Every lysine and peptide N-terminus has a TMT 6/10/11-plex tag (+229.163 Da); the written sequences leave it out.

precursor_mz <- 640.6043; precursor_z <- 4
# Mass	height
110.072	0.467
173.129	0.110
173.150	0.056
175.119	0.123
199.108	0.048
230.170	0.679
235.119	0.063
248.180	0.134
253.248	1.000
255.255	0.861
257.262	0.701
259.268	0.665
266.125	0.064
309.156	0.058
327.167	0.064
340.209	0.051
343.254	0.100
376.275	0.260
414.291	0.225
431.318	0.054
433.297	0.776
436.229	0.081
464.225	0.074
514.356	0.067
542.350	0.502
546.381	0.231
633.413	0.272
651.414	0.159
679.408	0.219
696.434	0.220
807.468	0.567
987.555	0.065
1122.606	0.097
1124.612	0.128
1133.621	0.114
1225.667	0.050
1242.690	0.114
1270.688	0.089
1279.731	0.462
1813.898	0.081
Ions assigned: y2 (433.297); tag ion (230.170); b5 (807.468); b3 (542.350); H immonium (110.072); y4 (633.413); y1 (376.275); y3 (546.381); b2 (414.291); b4 (679.408); a4 (651.414); a9 (1242.690); b8 (1133.621); b1 (343.254); b9 (1270.688); b14 (1813.898); internal HQPT (464.225); a3 (514.356); b7-18 (987.555); internal QPT (327.167); internal QH (266.125); internal HP (235.119); internal QPT-18 (309.156); b4(2+) (340.209); internal PT (199.108)
Leading candidate: LAQHQPTQHPTSEELSIGK
Assignment confidence: confident
Next best: nothing close
PTMs: only the fixed ones
Molecular formula: C106[13C]8H185N29[15N]2O35
Calculated mass: 2558.3858 Da
Error: +0.9 ppm
Matched intensity: 53%
Cleavages seen: 12 of 18
Protein match: small monomeric GTPase (KIW84_040889, A0A9D4X8R2)
Residues: 69-87
Taxon: Pisum sativum
Order taken from the database: P6-Q8, P10-E14

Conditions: The sample was taken from Lathyrus oleraceus subsp. oleraceus. Proteins were cut into peptides with trypsin. Source instrument: Q Exactive.